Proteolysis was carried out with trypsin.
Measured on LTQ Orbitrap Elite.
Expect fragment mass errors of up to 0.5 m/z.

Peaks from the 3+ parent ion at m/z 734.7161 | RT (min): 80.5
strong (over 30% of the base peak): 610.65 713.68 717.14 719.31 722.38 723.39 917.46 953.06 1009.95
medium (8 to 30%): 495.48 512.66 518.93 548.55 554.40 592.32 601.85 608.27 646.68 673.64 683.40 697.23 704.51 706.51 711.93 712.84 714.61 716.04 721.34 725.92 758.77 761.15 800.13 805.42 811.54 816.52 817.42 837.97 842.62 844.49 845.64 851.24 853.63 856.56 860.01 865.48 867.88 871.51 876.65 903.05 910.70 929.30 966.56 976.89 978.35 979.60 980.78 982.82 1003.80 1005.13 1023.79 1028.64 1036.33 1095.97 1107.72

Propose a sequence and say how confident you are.
ALIADSGLKILAC[+57.0215]DDLDEAAK (99%)

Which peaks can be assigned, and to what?
761.15 -> y(7) | 1036.33 -> y(9) | 554.40 -> y(10)^2+ | 610.65 -> y(11)^2+ | 816.52 -> y(15)^2+ | 860.01 -> y(16)^2+ | 917.46 -> y(17)^2+ | 953.06 -> y(18)^2+ | 1009.95 -> y(19)^2+ | 548.55 -> b(11)^2+ | 721.34 -> b(14)^2+ | 1028.64 -> b(20)^2+ | 723.39 -> b(8)-18